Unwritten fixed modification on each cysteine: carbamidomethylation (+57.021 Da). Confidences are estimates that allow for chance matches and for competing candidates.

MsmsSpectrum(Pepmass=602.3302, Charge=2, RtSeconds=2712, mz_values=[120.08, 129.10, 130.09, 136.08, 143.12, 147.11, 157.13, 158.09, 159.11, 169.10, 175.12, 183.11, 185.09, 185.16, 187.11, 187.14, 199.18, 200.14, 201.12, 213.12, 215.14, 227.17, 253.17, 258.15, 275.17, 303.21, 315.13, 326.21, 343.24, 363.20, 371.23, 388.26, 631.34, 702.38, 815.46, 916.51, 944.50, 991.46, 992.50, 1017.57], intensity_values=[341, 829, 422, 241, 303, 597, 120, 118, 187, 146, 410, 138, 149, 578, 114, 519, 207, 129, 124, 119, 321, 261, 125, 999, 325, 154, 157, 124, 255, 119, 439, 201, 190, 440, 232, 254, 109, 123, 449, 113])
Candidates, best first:
  VSTTLANEIGAK | 99%
PTMs: none
Calculated mass: 1202.6507 Da
Cleavages seen: 8 of 11
Residues the ladder does not order: V1-S2, N7-E8, G10-A11
Fragment assignments:
258.15	y3-NH3
129.10	y1-H2O
147.11	y1
187.14	int TL-CO
702.38	y7
371.23	y4-NH3
130.09	y1-NH3
275.17	y3
215.14	int TL
916.51	y9
815.46	y8
388.26	y4
631.34	y6
159.11	a2
315.13	int ANE
169.10	b2-H2O
200.14	y2-H2O
201.12	y2-NH3
187.11	b2
1017.57	y10

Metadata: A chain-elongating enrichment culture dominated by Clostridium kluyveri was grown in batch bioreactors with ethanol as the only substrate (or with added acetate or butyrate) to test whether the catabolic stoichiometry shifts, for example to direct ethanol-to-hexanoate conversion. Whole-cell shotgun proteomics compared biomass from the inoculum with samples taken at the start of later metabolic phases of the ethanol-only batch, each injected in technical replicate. Sample details: organism: Clostridium kluyveri-dominated enrichment culture; material: cell pellet; medium: mineral medium. Digestion enzyme: trypsin. Spectra were acquired by HCD fragmentation; the instrument was Q Exactive.